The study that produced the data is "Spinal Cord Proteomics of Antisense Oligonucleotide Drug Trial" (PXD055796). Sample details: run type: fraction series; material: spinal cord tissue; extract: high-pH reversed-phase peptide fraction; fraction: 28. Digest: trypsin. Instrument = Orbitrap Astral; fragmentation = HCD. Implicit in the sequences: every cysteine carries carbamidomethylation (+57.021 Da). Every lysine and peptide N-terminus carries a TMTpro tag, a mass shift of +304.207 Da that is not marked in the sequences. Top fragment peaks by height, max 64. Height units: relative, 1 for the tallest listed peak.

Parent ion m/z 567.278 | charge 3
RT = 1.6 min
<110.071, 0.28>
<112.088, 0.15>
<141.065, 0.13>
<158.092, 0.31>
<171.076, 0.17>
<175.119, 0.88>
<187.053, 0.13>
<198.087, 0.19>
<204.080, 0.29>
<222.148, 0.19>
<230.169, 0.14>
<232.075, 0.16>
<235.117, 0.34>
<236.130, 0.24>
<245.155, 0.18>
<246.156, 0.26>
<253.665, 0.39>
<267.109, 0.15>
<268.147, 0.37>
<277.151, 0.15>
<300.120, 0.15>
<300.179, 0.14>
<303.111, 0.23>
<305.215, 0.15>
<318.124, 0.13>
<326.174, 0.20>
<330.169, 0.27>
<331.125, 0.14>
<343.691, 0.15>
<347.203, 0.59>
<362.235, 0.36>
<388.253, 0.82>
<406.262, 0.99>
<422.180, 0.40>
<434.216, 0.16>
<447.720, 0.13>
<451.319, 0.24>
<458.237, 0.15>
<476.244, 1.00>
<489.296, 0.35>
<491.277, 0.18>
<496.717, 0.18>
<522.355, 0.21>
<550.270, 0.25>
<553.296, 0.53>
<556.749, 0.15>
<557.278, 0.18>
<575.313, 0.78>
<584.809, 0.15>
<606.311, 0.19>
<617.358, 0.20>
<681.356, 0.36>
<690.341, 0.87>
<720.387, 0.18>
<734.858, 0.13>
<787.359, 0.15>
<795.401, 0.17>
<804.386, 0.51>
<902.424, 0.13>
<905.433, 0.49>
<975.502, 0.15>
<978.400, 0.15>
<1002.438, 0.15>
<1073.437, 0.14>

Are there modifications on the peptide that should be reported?
Yes. Present: oxidation on M2.

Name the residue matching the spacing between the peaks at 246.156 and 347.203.
Gap 101.047: threonine (T), residue mass 101.048.

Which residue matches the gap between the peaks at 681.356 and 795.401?
Spacing 114.045 -> asparagine (N), residue mass 114.043.

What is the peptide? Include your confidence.
TM[Oxidation]QNTNDVETAR
Certainty: very strong, 99%

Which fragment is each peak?
175.12: y1
246.16: y2
347.20: y3
476.24: y4
575.31: y5
690.34: y6
804.39: y7
905.43: y8
406.26: b1
553.30: b2
681.36: b3
795.40: b4
158.09: y1-NH3
458.24: y4-H2O
787.36: y7-NH3
1002.44: y9-NH3
489.30: b2-CH4SO
617.36: b3-CH4SO
331.13: internal TND
112.09: imm R-NH3
305.22: whole tag

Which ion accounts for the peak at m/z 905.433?
Peak at m/z 905.433, assigned y8: the last 8 residues (TNDVETAR), charge 1+.

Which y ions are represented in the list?
y1, y2, y3, y4, y5, y6, y7 and y8.